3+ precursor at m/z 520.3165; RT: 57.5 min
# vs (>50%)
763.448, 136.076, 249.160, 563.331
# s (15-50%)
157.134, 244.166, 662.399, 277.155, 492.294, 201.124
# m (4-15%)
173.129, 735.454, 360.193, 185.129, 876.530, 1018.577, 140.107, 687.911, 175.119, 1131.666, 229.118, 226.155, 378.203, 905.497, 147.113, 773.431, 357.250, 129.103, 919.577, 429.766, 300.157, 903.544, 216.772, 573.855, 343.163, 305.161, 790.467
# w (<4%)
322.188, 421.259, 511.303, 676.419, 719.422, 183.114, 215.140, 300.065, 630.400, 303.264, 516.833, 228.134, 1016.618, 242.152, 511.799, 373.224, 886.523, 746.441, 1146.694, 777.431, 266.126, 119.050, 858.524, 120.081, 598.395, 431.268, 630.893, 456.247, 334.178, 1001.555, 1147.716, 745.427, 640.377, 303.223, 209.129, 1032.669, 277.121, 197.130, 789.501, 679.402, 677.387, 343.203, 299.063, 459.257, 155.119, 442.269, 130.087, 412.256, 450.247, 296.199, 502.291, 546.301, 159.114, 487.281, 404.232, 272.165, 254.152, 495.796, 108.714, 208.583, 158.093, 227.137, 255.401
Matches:
1. ALDLNLK(prop)HQILPK, fairly confident, 90%
Mods: propionylation on K7
Elemental formula: C72H123N19O19
Error: +2.2 ppm
Share of listed intensity explained: 34%
Cleavages seen: 10 of 12
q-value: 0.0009
Species: Homo sapiens
Measured neutral mass: 1557.928 Da
Ions assigned: 147.113 y1, 244.166 y2, 357.250 y3, 598.395 y5, 735.454 y6, 919.577 y7, 1032.669 y8, 516.833 y8++, 1146.694 y9, 573.855 y9++, 630.400 y10++, 687.911 y11++, 185.129 b2, 300.157 b3, 640.377 b6, 129.103 y1-H2O, 130.087 y1-NH3, 226.155 y2-H2O, 227.137 y2-NH3, 679.402 y11-NH3++, 404.232 b7-NH3++, 157.134 a2, 272.165 a3, 343.163 int(DLN), 412.256 int(NLK(prop)), 450.247 int(K(prop)HQ), 456.247 int(LDLN), 492.294 int(HQIL), 563.331 int(LK(prop)HQ)

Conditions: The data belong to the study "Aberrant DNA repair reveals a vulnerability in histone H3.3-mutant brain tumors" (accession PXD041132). The specimen is from Homo sapiens. Experimental condition: strain: U2OS; material: cells (histone gel bands from total extract). Protein digestion was performed with trypsin. Mass spectrometer: Q Exactive HF. Fragmentation method: HCD.